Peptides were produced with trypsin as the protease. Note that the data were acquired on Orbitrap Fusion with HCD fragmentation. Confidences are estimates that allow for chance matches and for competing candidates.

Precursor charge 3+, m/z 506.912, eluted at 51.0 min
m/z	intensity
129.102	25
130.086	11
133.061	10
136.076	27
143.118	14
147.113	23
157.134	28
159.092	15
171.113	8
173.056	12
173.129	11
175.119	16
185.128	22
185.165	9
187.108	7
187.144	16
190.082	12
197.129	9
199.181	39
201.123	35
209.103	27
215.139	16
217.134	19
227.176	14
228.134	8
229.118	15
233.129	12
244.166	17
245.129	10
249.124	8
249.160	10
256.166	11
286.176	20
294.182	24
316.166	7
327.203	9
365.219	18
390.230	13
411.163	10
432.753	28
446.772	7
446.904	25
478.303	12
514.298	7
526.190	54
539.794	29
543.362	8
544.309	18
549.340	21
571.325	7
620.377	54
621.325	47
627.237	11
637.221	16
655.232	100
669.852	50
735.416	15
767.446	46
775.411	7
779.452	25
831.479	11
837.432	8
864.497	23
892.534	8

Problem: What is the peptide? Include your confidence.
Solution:
#1 HASDDEPFAALAFK: near certain

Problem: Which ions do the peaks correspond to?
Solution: 147.113 = y1, 294.182 = y2, 365.219 = y3, 478.303 = y4, 549.340 = y5, 620.377 = y6, 767.446 = y7, 864.497 = y8, 432.753 = y8²⁺, 209.103 = b2, 411.163 = b4, 526.190 = b5, 655.232 = b6, 129.102 = y1-H2O, 130.086 = y1-NH3, 637.221 = b6-H2O, 627.237 = a6, 256.166 = internal AAL, 316.166 = internal PFA, 327.203 = internal AALA, 571.325 = internal PFAALA

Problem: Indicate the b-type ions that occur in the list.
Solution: b2, b4, b5 and b6.

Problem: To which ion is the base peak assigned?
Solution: m/z 655.232 is due to b6, that is, the first 6 residues (HASDDE), charge 1+.